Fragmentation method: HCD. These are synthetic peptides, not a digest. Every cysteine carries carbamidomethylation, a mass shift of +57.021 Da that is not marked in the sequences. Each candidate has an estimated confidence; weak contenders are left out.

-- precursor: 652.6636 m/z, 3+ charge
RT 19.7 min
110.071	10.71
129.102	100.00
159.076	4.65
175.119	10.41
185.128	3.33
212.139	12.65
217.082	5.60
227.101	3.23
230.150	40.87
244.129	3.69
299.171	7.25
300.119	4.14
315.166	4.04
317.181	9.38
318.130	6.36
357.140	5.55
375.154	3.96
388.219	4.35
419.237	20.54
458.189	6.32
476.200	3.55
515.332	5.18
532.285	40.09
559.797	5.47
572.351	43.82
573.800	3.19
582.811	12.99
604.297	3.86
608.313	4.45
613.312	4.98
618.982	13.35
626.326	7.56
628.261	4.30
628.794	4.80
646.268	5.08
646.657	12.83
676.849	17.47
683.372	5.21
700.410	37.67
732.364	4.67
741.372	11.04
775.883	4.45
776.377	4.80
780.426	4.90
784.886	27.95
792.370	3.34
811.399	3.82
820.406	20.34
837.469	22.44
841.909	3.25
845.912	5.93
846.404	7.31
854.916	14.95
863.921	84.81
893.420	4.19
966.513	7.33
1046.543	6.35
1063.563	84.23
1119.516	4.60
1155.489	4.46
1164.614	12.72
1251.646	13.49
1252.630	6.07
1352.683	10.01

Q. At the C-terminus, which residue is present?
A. Arginine, i.e. R.

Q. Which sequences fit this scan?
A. TKSASETSTPEHQGGGLLR
Match probability: 0.99
Runners-up: n/a

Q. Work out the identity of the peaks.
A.
| m/z | ion |
|---|---|
| 110.071 | Imm-H |
| 159.076 | internal-SA |
| 175.119 | y(1) |
| 212.139 | b(2)-H2O |
| 217.082 | internal-SE |
| 227.101 | internal-PE |
| 230.150 | b(2) |
| 299.171 | b(3)-H2O |
| 300.119 | internal-SET-H2O |
| 317.181 | b(3) |
| 318.130 | internal-SET |
| 375.154 | internal-SASE |
| 388.219 | b(4) |
| 419.237 | y(8)(2+) |
| 515.332 | y(5) |
| 532.285 | y(10)(2+) |
| 572.351 | y(6) |
| 573.800 | y(11)-H2O(2+) |
| 582.811 | y(11)(2+) |
| 604.297 | b(6) |
| 618.982 | y(18)(3+) |
| 626.326 | y(12)(2+) |
| 628.794 | b(12)(2+) |
| 646.657 | precursor-H2O(3+) |
| 676.849 | y(13)(2+) |
| 700.410 | y(7) |
| 732.364 | y(14)-H2O(2+) |
| 741.372 | y(14)(2+) |
| 775.883 | y(15)-H2O(2+) |
| 776.377 | y(15)-NH3(2+) |
| 784.886 | y(15)(2+) |
| 792.370 | b(8) |
| 811.399 | y(16)-H2O(2+) |
| 820.406 | y(16)(2+) |
| 837.469 | y(8) |
| 854.916 | y(17)-H2O(2+) |
| 863.921 | y(17)(2+) |
| 893.420 | b(9) |
| 966.513 | y(9) |
| 1046.543 | y(10)-NH3 |
| 1063.563 | y(10) |
| 1119.516 | b(11) |
| 1164.614 | y(11) |
| 1251.646 | y(12) |
| 1352.683 | y(13) |